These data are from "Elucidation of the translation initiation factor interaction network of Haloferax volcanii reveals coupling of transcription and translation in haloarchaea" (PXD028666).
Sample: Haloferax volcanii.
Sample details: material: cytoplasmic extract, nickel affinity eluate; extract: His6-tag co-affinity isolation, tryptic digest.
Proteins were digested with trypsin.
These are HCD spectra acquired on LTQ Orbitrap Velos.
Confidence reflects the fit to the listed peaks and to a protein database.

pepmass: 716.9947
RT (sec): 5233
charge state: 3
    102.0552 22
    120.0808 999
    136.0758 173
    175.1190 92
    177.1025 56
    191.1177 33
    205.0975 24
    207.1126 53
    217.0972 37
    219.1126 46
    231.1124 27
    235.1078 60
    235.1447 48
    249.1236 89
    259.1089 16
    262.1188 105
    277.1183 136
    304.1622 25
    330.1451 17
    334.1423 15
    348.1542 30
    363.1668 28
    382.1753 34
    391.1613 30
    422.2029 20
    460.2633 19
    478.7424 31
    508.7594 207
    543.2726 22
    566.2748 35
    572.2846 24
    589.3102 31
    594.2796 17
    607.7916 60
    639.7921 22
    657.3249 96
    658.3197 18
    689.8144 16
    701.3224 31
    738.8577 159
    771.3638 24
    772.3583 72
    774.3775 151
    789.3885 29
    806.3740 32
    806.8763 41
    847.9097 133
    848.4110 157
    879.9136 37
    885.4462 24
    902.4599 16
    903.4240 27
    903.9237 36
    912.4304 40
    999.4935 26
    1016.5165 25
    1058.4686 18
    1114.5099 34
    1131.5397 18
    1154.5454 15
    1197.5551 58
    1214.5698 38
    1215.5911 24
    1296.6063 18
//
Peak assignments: 175.1190 -> y1; 304.1622 -> y2; 460.2633 -> y3; 589.3102 -> y4; 789.3885 -> y6; 902.4599 -> y7; 1016.5165 -> y8; 508.7594 -> y8++; 1131.5397 -> y9; 566.2748 -> y9++; 639.7921 -> y10++; 806.3740 -> y13++; 879.9136 -> y14++; 262.1188 -> b3; 391.1613 -> b4; 572.2846 -> y4-NH3; 701.3224 -> y5-NH3; 772.3583 -> y6-NH3; 885.4462 -> y7-NH3; 999.4935 -> y8-NH3; 1114.5099 -> y9-NH3; 1214.5698 -> y10-CH4SO; 607.7916 -> y10-CH4SO++; 774.3775 -> y13-CH4SO++; 847.9097 -> y14-CH4SO++; 363.1668 -> a4; 177.1025 -> internal GF-CO; 191.1177 -> internal FA-CO; 205.0975 -> internal GF; 207.1126 -> internal AY-CO; 219.1126 -> internal FA; 235.1078 -> internal AY; 249.1236 -> internal FE-CO; 259.1089 -> internal FE-H2O; 277.1183 -> internal FE; 330.1451 -> internal EFA-H2O; 334.1423 -> internal GFE; 348.1542 -> internal EFA; 382.1753 -> internal FAY; 102.0552 -> E immonium; 120.0808 -> F immonium; 136.0758 -> Y immonium; 806.8763 -> y13++ isotope; 848.4110 -> y14-CH4SO++ isotope
First choice: GGFEFAYVM[Oxidation]DNLAEERER (0.99)
Modifications: oxidation on M9
Theoretical neutral mass: 2147.9582 Da
Mass error: +1.9 ppm
Bonds covered: 12 of 17
Precursor neutral mass: 2147.962 Da
Order taken from the database: G1-F3, A6-V8, A13-E14